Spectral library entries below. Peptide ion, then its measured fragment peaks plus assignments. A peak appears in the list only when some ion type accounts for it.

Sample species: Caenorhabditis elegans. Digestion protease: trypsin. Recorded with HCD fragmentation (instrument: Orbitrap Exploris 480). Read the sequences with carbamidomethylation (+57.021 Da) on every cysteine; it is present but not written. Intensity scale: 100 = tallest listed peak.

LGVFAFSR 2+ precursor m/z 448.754
• 120.080	32 imm F
• 129.102	10 internal GV-CO
• 143.117	6 a2
• 157.097	3 internal GV
• 171.112	20 b2
• 175.118	11 y1
• 191.117	3 internal FA-CO
• 219.113	3 internal FA
• 219.148	8 internal VF-CO
• 242.185	2 a3
• 245.123	5 y2-NH3
• 247.143	4 internal VF
• 262.149	4 y2
• 270.179	11 b3
• 304.164	4 internal GVF
• 375.199	2 internal GVFA
• 392.193	5 y3-NH3
• 409.216	16 y3
• 480.253	42 y4
• 610.292	3 y5-NH3
• 627.321	100 y5
• 726.387	16 y6
• 783.409	61 y7
Certainty: 99%

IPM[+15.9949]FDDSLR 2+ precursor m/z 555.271
• 120.080	5 imm F
• 158.092	1 y1-NH3
• 175.118	6 y1
• 183.148	6 a2
• 201.122	1 internal SL
• 211.144	3 b2
• 217.100	1 internal PM[+15.9949]-CO
• 245.094	11 internal PM[+15.9949]
• 375.234	7 y3
• 392.163	1 internal PM[+15.9949]F
• 418.200	3 y7-CH4SO++
• 450.195	3 y7++
• 466.725	35 y8-CH4SO++
• 489.719	2 y8-H2O++
• 490.264	6 y4
• 498.724	100 y8++
• 523.265	6 precursor-CH4SO++
• 605.286	7 y5
• 752.354	28 y6
• 835.391	16 y7-CH4SO
• 899.387	18 y7
• 932.442	7 y8-CH4SO
• 996.442	6 y8
Certainty: 99%

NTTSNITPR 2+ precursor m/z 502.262
• 175.119	12 y1
• 188.102	57 a2
• 198.086	12 b2-H2O
• 199.069	12 b2-NH3
• 216.096	43 b2
• 272.171	35 y2
• 373.218	34 y3
• 486.304	20 y4
• 600.346	32 y5
• 687.374	72 y6
• 771.402	10 y7-NH3
• 788.421	100 y7
Certainty: 99%

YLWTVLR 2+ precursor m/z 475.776
• 136.075	85 imm Y
• 159.091	27 imm W
• 175.118	13 y1
• 249.159	68 a2
• 277.155	7 b2
• 329.188	8 y5-NH3++
• 387.270	8 y3
• 488.315	35 y4
• 674.395	100 y5
• 787.478	17 y6
Certainty: 99%

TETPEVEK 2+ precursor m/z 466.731
• 129.102	20 y1-H2O
• 130.086	9 y1-NH3
• 147.112	16 y1
• 171.113	4 internal TP-CO
• 199.106	9 internal TP
• 203.102	100 a2
• 213.086	5 b2-H2O
• 227.101	10 internal PE
• 231.096	81 b2
• 258.144	6 y2-H2O
• 276.155	10 y2
• 301.161	16 y5++
• 310.139	4 internal ETP-H2O
• 326.169	9 internal PEV
• 328.148	5 internal ETP
• 332.144	7 b3
• 342.680	13 y6-H2O++
• 351.686	7 y6++
• 375.224	15 y3
• 455.213	9 internal PEVE
• 457.730	10 precursor-H2O++
• 486.252	3 y4-H2O
• 504.265	8 y4
• 601.316	76 y5
• 684.351	8 y6-H2O
• 702.364	84 y6
• 813.394	8 y7-H2O
• 831.409	11 y7
Certainty: 99%

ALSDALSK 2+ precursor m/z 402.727
• 129.101	10 y1-H2O
• 130.085	3 y1-NH3
• 147.112	8 y1
• 157.133	100 a2
• 185.128	24 b2
• 186.129	3 b2 isotope
• 201.122	8 y4-NH3++
• 216.133	5 y2-H2O
• 234.144	25 y2
• 272.160	4 b3
• 274.102	24 internal SDA
• 347.226	6 y3
• 358.203	2 y7-H2O++
• 359.188	3 a4
• 367.210	2 y7++
• 387.185	6 b4
• 393.721	3 precursor-H2O++
• 418.264	20 y4
• 533.290	9 y5
• 602.312	6 y6-H2O
• 620.321	98 y6
• 715.389	3 y7-H2O
• 733.404	6 y7
Certainty: 99%